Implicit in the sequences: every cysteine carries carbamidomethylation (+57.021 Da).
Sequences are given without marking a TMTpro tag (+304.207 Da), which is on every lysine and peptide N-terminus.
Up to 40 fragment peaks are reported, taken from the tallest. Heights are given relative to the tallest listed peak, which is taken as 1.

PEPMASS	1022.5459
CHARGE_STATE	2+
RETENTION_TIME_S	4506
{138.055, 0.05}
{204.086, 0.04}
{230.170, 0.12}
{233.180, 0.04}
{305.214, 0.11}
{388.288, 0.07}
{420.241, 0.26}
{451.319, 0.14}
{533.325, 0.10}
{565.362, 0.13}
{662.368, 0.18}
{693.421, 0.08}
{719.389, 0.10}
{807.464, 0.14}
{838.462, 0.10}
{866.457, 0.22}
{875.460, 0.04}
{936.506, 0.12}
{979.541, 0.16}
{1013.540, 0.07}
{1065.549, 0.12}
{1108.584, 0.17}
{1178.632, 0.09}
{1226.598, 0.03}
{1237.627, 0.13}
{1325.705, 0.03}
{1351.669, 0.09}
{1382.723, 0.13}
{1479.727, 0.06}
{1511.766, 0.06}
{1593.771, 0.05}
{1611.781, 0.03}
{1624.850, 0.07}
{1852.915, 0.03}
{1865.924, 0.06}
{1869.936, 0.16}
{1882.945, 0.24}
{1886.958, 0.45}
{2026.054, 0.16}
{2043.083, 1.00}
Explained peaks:
- 451.319: y1 +K
- 565.362: y2 +N
- 693.421: y3 +Q
- 807.464: y4 +N
- 936.506: y5 +E
- 1065.549: y6 +E
- 1178.632: y7 +L
- 1325.705: y8 +F
- 1382.723: y9 +G
- 1511.766: y10 +E
- 1624.850: y11 +I
- 420.241: b1 +D
- 533.325: b2 +I
- 662.368: b3 +E
- 719.389: b4 +G
- 866.457: b5 +F
- 979.541: b6 +L
- 1108.584: b7 +E
- 1237.627: b8 +E
- 1351.669: b9 +N
- 1479.727: b10 +Q
- 1593.771: b11 +N
- 838.462: a5
- 1013.540: precursor-H2O^2+
- 305.214: tag ion
Possible identities:
* DIEGFLEENQNK (99%)
Monoisotopic mass: 2043.0770 Da | Precursor error: +0.1 ppm | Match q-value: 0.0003 | Source protein: Microtubule-actin cross-linking factor 1 (Macf1, D3ZHV2) | Organism: Rattus norvegicus | Neutral mass: 2043.077 Da | Order taken from the database: none

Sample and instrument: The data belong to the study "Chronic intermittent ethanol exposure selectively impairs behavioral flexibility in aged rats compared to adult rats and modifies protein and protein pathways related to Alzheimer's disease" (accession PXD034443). Sample species: Rattus norvegicus. Experimental condition: material: hippocampus; time: young adult (8 weeks old at start); tmt mix: ethanol gavage and water gavage rats; fraction: 18. The proteins had been digested by trypsin. The instrument in this experiment was Q Exactive HF.